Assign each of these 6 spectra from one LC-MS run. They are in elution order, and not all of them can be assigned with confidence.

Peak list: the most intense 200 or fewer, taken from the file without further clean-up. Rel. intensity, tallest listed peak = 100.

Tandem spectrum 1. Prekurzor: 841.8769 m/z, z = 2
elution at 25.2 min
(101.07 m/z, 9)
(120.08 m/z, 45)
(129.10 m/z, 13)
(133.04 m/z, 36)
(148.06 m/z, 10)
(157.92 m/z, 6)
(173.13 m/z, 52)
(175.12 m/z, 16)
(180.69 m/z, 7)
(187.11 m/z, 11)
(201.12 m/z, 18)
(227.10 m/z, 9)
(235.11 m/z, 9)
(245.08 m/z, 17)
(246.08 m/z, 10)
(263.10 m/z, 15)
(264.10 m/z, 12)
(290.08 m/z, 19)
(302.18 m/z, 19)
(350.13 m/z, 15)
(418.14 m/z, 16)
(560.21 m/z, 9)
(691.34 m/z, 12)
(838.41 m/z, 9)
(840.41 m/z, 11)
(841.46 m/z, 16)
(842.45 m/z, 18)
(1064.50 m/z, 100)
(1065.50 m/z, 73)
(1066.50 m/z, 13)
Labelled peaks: y1 +R at 175.12, y6 at 691.34, y7 +F at 838.41, y9 +PE at 1064.50, b2 +TV at 201.12, a2 at 173.13, PE internal at 227.10, C(+57.02)E internal at 290.08, imm(Q) at 101.07, imm(F) at 120.08, imm(C(cam)) at 133.04, y9 isotope at 1065.50
Candidates:
1. TVC(+57.02)EQPEFAETSQR selected as M+1 (90%)
Mods: carbamidomethylation on C3
Elemental formula: C69H108N20O27S
Explained intensity: 64%
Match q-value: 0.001
Organism: Phaeodactylum tricornutum
Precursor neutral mass: 1681.739 Da (M+1 peak)

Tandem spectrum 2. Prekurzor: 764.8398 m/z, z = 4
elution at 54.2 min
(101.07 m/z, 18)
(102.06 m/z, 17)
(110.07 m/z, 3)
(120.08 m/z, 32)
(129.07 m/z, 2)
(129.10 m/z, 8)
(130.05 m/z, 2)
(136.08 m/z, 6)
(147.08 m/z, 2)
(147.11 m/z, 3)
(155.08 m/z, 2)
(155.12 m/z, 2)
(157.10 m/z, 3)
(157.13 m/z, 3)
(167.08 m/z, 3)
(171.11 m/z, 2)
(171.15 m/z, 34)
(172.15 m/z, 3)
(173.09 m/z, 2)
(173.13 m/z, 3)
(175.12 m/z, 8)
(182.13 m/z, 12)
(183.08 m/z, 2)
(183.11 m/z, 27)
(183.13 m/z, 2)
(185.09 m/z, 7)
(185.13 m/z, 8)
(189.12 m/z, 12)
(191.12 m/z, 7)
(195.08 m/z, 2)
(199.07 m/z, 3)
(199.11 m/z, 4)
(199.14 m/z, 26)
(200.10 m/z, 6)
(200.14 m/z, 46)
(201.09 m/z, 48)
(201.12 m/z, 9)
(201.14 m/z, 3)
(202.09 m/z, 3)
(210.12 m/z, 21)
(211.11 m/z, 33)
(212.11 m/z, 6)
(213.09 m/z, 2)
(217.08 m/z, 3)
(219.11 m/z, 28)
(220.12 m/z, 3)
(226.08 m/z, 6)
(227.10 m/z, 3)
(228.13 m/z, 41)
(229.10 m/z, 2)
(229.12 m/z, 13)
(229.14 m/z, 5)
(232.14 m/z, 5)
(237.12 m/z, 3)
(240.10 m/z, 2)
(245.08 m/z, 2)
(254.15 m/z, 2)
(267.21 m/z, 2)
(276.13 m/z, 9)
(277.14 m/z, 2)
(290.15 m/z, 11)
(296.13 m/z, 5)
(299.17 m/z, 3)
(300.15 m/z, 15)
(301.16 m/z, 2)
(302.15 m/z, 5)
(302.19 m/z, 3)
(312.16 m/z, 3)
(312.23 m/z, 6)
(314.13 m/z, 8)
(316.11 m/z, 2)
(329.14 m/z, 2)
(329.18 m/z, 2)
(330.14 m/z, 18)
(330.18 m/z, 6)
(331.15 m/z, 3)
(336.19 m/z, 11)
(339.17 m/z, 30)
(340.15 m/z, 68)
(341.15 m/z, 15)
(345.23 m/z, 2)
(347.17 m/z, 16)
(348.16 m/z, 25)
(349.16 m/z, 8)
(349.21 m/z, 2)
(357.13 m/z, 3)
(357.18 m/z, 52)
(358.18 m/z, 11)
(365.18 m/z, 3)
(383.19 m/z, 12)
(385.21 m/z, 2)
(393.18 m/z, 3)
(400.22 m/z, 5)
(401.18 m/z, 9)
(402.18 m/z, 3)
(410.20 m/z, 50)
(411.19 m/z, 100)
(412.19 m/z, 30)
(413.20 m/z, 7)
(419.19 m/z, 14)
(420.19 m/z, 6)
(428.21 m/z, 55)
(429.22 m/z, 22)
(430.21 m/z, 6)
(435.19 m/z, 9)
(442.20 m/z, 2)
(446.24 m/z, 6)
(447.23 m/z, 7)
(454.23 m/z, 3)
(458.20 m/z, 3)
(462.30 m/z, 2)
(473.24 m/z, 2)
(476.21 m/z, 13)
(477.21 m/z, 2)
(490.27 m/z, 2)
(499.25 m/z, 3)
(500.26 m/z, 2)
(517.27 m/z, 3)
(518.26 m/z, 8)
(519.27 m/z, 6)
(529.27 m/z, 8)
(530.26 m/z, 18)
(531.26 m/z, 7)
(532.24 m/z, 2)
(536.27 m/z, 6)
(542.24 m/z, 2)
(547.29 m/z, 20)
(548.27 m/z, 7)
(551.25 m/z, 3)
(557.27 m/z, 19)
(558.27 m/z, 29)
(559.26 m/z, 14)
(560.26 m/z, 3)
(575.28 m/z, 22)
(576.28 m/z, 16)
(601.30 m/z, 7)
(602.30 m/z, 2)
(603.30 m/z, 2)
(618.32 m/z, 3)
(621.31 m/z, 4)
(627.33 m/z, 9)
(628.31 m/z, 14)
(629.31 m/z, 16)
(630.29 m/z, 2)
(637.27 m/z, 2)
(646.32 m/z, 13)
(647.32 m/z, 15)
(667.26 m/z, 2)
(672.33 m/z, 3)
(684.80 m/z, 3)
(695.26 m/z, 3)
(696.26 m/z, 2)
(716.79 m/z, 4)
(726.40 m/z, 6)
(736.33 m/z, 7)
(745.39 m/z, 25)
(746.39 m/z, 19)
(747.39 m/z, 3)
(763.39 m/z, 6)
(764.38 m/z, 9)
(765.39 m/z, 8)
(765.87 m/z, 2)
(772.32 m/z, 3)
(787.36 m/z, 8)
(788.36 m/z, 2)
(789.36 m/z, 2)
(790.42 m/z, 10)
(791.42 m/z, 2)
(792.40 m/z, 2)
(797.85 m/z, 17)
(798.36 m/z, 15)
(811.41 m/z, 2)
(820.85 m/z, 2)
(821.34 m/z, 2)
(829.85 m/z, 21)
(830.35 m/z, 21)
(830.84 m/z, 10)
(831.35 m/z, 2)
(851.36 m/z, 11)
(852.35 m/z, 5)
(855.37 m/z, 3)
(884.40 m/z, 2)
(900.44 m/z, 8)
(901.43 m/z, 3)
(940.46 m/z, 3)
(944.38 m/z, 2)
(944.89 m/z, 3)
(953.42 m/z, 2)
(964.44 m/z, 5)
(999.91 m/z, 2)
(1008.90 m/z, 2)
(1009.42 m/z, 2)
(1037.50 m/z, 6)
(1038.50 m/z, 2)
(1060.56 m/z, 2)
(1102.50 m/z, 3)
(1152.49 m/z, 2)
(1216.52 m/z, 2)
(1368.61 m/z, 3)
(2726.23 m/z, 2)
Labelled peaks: y1 +R at 175.12, y2 +G at 232.14, y3 +L at 345.23, y5 +EM(+15.99) at 621.31, y6 +D at 736.33, y7 +D at 851.36, y8 +I at 964.44, y9(2+) +H at 551.25, y10 +D at 1216.52, y14(2+) at 829.85, y16(2+) +ND at 944.38, y17(2+) +E at 1008.90, b2 +VV at 199.14, b3 +L at 312.23, b6 +AED at 627.33, b8 +PS at 811.41, b9 +E at 940.46, y5-18(2+) at 302.15, y6-64 at 672.33, y7-64 at 787.36, y8-64 at 900.44, y9-64 at 1037.50, y9-18(2+) at 542.24, y13-18(2+) at 772.32, y14-64(2+) at 797.85, y14-18(2+) at 820.85, y17-18(2+) at 999.91, a2 at 171.15, imm(E) at 102.06, imm(H) at 110.07, a2 isotope at 172.15, y7-64 isotope at 788.36, y14-64(2+) isotope at 798.36, y14-18(2+) isotope at 821.34, y14(2+) isotope at 830.35, y7 isotope at 852.35, y8-64 isotope at 901.43, y16(2+) isotope at 944.89, y9-64 isotope at 1038.50
Candidates:
1. VVLAEDPSEVENDPESEDHIDDEM(+15.99)LGR selected as M+1 (85%)
Mods: oxidation on M24
Elemental formula: C125H195N33O54S
Explained intensity: 15%
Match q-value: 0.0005
Organism: Phaeodactylum tricornutum
Precursor neutral mass: 3055.330 Da (M+1 peak)

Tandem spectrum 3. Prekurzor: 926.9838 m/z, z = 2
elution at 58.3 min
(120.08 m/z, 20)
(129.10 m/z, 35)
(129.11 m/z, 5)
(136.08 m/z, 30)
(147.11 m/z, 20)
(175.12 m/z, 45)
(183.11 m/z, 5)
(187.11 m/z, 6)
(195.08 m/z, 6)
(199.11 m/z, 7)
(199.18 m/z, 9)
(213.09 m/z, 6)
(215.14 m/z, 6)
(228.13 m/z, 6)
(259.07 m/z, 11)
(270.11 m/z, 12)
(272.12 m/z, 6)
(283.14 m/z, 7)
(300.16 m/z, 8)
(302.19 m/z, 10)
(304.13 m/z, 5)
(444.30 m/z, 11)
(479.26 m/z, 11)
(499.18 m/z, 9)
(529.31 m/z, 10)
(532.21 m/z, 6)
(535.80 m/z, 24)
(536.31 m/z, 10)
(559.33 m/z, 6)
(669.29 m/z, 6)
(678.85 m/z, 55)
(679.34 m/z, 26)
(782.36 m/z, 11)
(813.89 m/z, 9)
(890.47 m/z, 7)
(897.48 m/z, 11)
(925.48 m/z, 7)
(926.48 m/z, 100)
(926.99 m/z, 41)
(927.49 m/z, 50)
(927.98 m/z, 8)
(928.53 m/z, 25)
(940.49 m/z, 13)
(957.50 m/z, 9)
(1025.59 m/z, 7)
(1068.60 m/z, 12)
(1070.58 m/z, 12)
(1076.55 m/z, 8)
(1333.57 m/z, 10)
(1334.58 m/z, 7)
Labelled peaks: y1 +R at 175.12, y3 +IR at 444.30, y4 +D at 559.33, y8 at 957.50, y9 +I at 1070.58, y9(2+) at 535.80, y13(2+) at 678.85, b9 at 782.36, y8-17 at 940.49, a2 at 199.18, GPD internal at 270.11, PDGGGD internal at 499.18, imm(R) at 129.11
Candidates:
1. LLGPDGGGDIPSVDDIRR selected as M+1 (90%)
Mods: none
Elemental formula: C78H130N24O28
Explained intensity: 28%
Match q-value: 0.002
Organism: Phaeodactylum tricornutum
Precursor neutral mass: 1851.953 Da (M+1 peak)

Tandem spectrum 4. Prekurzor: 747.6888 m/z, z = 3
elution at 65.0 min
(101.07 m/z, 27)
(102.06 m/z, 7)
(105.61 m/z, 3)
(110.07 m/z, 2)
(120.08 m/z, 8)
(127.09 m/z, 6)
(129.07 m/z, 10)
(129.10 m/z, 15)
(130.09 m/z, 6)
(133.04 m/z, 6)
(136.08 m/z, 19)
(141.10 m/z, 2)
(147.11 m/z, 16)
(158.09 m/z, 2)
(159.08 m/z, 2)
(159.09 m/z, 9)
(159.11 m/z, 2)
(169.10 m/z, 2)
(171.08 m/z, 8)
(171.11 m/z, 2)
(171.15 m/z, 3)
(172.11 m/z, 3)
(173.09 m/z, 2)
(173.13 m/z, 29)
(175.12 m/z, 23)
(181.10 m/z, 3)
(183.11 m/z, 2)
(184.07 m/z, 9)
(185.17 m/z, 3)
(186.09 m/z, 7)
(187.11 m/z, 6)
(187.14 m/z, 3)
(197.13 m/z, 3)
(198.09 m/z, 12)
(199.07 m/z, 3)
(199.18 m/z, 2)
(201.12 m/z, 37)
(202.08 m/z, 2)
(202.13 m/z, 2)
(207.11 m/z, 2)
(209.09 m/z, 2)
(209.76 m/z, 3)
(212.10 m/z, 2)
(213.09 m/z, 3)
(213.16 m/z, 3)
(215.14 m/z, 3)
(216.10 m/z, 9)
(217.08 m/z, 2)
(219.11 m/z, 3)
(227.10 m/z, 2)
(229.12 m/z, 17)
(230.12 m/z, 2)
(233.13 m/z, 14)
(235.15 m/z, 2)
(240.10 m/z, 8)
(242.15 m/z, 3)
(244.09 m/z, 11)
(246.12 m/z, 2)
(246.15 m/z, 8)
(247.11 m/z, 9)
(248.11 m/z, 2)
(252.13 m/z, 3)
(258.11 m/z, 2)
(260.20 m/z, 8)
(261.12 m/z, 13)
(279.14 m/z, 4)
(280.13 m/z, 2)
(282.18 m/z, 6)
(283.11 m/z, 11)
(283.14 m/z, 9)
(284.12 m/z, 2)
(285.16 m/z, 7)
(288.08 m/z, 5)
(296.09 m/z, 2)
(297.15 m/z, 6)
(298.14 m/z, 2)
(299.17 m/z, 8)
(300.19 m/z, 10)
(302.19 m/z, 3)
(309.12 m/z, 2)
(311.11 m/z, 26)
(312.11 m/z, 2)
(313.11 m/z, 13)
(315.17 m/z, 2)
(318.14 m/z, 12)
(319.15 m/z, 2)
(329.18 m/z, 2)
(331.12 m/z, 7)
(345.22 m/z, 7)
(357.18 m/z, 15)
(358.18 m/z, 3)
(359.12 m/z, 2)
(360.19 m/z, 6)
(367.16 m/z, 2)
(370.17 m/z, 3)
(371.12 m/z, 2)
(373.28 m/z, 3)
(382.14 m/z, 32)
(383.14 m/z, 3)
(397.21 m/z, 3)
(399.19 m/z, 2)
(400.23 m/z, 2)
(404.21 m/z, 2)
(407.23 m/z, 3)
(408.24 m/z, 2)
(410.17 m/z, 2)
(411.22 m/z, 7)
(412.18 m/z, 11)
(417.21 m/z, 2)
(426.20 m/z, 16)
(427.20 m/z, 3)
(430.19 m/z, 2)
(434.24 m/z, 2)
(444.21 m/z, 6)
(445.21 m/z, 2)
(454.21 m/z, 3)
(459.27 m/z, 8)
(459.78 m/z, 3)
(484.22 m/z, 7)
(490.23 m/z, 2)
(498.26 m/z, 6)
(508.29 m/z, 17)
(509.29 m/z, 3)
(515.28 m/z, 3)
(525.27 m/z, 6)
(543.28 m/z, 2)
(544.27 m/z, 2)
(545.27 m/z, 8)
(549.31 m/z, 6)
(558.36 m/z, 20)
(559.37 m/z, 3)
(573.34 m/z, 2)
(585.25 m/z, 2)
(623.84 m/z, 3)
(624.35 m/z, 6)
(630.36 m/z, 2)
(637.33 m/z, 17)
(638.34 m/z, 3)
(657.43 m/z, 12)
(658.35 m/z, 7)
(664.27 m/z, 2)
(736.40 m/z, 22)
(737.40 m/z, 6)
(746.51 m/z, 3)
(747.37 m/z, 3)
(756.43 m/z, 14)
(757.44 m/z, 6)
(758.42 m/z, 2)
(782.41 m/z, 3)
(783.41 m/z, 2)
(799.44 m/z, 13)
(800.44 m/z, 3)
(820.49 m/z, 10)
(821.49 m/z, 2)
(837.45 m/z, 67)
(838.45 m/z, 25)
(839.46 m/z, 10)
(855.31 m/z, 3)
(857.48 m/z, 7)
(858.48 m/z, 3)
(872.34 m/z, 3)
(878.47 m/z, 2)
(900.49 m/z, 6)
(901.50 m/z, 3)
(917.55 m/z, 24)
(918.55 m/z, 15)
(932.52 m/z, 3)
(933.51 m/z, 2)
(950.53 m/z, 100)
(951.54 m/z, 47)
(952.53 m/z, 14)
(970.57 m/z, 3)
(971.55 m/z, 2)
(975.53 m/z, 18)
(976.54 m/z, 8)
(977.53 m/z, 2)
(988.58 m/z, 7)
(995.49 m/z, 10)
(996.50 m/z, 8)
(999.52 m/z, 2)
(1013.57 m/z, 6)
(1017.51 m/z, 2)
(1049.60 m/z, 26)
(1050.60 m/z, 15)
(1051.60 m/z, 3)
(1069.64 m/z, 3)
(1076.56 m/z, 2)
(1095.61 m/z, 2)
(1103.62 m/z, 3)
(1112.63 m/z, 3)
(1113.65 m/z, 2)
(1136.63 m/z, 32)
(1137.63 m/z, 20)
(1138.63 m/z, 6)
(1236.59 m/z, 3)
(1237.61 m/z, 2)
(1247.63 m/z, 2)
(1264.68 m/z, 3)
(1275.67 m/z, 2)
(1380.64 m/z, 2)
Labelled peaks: y1 +K at 147.11, y2 +L at 260.20, y3 +I at 373.28, y3(2+) at 187.14, y5 +GQ at 558.36, y6 +V at 657.43, y7 +Y at 820.49, y8 +P at 917.55, y8(2+) at 459.27, y9 +A at 988.58, y10 +D at 1103.62, y12 +N(+0.98)G at 1275.67, b2 +M(+15.99)Y at 311.11, b3 +A at 382.14, b6 +PGQ at 664.27, y1-18 at 129.10, y1-17 at 130.09, y9-17 at 971.55, b2-64 at 247.11, b3-64 at 318.14, a2 at 283.11, imm(Q) at 101.07, imm(Y) at 136.08, b2-64 isotope at 248.11, b2 isotope at 312.11, b3-64 isotope at 319.15, b3 isotope at 383.14, y8(2+) isotope at 459.78, y5 isotope at 559.37, y7 isotope at 821.49, y8 isotope at 918.55
Candidates:
1. M(+15.99)YAPGQSNTN(+0.98)GDAPYVGQILK (70%)
2. M(+15.99)YAPGQSN(+0.98)TNGDAPYVGQILK (15%)
Organism: Phaeodactylum tricornutum
Precursor neutral mass: 2240.045 Da

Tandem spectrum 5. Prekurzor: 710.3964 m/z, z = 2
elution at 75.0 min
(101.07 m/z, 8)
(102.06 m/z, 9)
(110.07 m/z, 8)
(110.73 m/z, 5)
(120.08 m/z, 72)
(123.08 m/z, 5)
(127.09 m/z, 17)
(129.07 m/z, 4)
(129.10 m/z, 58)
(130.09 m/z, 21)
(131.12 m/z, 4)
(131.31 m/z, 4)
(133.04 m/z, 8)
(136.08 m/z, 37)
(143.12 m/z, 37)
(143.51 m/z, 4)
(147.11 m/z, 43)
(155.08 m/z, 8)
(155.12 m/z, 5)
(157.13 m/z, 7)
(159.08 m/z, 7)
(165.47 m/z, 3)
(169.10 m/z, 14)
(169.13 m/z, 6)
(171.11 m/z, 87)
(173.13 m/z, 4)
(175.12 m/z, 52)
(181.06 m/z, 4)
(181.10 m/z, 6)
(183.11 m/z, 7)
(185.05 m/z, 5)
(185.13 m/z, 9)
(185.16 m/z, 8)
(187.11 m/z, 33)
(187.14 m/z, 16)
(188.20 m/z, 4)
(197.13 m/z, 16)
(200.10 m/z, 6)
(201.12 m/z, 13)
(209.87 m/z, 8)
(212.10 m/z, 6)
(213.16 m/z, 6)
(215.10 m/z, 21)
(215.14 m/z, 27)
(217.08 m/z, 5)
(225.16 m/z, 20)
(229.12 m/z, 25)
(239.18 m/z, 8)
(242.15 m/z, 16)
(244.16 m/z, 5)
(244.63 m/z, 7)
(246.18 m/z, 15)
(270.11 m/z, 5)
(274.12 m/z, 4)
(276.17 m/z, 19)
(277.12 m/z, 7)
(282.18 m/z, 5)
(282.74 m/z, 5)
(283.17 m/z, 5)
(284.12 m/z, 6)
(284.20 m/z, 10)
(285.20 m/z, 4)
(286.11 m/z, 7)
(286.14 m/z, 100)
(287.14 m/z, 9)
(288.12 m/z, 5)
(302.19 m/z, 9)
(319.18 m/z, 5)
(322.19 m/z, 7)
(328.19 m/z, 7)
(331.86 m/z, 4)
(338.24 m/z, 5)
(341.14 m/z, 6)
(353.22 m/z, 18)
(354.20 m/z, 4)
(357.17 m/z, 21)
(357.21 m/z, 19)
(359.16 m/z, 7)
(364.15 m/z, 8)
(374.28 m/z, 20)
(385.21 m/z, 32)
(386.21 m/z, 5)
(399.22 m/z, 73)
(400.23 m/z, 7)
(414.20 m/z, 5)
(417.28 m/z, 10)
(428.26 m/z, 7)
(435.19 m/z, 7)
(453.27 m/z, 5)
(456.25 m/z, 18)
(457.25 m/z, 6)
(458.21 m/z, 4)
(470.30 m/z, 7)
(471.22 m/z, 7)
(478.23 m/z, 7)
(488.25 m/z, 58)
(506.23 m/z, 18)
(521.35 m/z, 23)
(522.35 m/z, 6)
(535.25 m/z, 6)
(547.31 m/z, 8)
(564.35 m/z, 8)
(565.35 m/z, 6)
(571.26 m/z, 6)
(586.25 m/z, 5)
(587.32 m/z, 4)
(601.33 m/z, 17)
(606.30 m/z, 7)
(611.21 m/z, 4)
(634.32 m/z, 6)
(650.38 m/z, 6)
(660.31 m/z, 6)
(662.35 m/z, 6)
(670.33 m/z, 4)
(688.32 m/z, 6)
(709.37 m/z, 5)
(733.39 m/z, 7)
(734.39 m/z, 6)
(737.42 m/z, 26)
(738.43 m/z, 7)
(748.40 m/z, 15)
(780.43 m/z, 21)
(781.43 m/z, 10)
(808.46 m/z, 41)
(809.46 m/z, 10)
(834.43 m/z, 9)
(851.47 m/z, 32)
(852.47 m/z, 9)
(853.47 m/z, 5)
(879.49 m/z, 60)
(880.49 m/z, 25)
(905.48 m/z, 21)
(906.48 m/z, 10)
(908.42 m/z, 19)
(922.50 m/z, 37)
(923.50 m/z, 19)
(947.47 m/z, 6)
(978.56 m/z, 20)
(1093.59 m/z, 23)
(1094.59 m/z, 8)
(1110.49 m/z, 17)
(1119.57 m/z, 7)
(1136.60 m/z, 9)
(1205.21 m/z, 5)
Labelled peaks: y1 +K at 147.11, y2 +V at 246.18, y3 +K(+43.01) at 417.28, y4 +F at 564.35, y6 +SE at 780.43, y7 +A at 851.47, y8 +A at 922.50, y10 +DV at 1136.60, b2 +IG at 171.11, b3 +L at 284.20, b4 +D at 399.22, y1-18 at 129.10, y1-17 at 130.09, y7-17 at 834.43, y8-17 at 905.48, y10-17 at 1119.57, a2 at 143.12, VAA internal at 242.15, ASE-18 internal at 270.11, GLD internal at 286.14, ASE internal at 288.12, LDV internal at 328.19, DVAA internal at 357.17, AASE internal at 359.16, SEF internal at 364.15, GLDV internal at 385.21, ASEF internal at 435.19, SEFK(+43.01) internal at 535.25, imm(E) at 102.06, imm(F) at 120.08, b3 isotope at 285.20, GLD internal isotope at 287.14, GLDV internal isotope at 386.21, b4 isotope at 400.23, y6 isotope at 781.43, y7 isotope at 852.47, y7 2nd isotope at 853.47, y8-17 isotope at 906.48, y8 isotope at 923.50
Candidates:
1. IGLDVAASEFK(+43.01)VK (65%)
Precursor neutral mass: 1418.778 Da

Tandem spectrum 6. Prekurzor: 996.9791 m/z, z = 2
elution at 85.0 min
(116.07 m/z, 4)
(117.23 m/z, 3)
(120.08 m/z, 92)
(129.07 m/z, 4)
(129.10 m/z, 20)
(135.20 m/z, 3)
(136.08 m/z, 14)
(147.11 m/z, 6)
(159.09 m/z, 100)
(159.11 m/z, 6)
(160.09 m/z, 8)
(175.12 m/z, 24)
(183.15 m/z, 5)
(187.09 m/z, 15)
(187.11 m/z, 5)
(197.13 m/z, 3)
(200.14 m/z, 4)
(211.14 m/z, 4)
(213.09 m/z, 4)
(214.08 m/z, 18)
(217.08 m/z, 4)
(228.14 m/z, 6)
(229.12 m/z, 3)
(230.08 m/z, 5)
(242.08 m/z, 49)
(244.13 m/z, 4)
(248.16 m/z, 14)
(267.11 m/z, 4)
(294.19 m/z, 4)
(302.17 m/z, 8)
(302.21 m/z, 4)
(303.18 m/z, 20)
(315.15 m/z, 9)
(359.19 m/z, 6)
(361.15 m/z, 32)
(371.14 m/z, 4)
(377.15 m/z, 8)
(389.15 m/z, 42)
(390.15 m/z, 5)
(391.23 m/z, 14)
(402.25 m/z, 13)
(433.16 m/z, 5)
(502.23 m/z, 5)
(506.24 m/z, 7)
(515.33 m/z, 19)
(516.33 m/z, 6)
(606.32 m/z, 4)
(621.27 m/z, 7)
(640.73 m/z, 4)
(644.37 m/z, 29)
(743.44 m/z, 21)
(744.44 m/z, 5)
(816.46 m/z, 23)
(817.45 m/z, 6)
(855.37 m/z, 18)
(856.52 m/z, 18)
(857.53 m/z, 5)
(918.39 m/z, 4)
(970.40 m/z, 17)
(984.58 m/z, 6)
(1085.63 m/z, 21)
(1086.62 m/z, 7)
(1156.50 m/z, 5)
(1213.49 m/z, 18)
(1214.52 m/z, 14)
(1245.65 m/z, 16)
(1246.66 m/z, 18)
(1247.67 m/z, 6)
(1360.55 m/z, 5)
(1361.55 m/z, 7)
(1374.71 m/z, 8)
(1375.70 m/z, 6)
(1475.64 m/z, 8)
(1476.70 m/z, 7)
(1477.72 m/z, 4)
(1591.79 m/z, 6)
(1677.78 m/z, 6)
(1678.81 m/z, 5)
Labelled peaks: y1 +R at 175.12, y2 +Q at 303.18, y3 +V at 402.25, y4 +L at 515.33, y5 +E at 644.37, y6 +V at 743.44, y7 +L at 856.52, y8 +Q at 984.58, y9 +T at 1085.63, y10 +C(+57.02) at 1245.65, y11 +E at 1374.71, b2 +GA at 129.07, b3 +W at 315.15, WSD-18 internal at 371.14, WSD internal at 389.15, C(+57.02)TQ internal at 390.15, SDTE internal at 433.16, imm(W) at 159.09, imm(W) isotope at 160.09, y4 isotope at 516.33, y6 isotope at 744.44, y9 isotope at 1086.62, y10 isotope at 1246.66, y10 2nd isotope at 1247.67
Candidates:
1. GAWSDTEC(+57.02)TQLVELVQR selected as M+1 (99%)
Mods: carbamidomethylation on C8
Elemental formula: C84H134N24O30S
Explained intensity: 42%
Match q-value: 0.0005
Organism: Phaeodactylum tricornutum
Precursor neutral mass: 1991.944 Da (M+1 peak)

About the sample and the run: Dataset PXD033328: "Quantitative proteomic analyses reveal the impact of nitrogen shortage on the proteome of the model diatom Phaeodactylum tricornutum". The sample was prepared from Phaeodactylum tricornutum. Conditions of this sample: strain: Pt1 CCMP2561; material: cells; time: 7 days. The enzyme used for digestion was trypsin. Instrument: Q Exactive HF; fragmentation: HCD.